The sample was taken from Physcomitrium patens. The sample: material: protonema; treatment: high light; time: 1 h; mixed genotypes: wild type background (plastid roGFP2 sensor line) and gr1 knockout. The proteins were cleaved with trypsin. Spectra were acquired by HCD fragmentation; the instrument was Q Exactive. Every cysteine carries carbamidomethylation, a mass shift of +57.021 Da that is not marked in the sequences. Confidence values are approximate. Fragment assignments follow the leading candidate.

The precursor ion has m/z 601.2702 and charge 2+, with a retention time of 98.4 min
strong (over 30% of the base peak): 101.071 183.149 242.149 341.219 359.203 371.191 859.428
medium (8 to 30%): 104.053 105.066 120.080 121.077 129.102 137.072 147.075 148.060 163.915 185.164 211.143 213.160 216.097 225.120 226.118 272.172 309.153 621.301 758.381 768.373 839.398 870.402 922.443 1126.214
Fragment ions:
359.203,y3
621.301,y5
768.373,y6
839.398,y7
216.097,b2
922.443,y8-CH4SO
101.071,imm Q
104.053,imm M
120.080,imm F
Suggested sequence: SQM[+15.9949]AFFDPSR
Conf.: 99%
Modified residues: oxidation on M3; Elemental formula: C52H76N14O17S; Intensity explained: 34%; Bonds covered: 5 of 9; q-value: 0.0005; Precursor neutral mass: 1200.526 Da; Order not shown by the fragments: S1-Q2, F6-D7, P8-R10